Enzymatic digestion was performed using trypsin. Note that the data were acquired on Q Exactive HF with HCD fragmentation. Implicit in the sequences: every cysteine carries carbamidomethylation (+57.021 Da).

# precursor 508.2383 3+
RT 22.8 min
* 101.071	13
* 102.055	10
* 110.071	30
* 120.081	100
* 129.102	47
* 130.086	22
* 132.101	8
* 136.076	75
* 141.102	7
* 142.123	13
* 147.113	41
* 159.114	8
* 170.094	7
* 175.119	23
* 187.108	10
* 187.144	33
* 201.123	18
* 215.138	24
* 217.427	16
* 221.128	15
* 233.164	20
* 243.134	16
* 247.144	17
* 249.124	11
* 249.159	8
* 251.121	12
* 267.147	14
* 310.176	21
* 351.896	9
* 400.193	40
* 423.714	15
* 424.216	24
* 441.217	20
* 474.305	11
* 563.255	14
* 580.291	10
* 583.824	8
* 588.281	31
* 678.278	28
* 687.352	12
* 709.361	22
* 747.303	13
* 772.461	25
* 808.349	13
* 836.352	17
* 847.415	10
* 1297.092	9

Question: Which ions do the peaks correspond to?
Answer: [(147.11, "y1"), (310.18, "y2"), (441.22, "y3"), (588.28, "y4"), (687.35, "y5"), (400.19, "b3"), (563.26, "b4"), (678.28, "b5"), (836.35, "b7"), (129.10, "y1-H2O"), (130.09, "y1-NH3"), (747.30, "b6-H2O"), (247.14, "internal-VF"), (102.06, "E immonium"), (120.08, "F immonium"), (136.08, "Y immonium")]

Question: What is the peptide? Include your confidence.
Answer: RNEYDSAVFMYK - 99%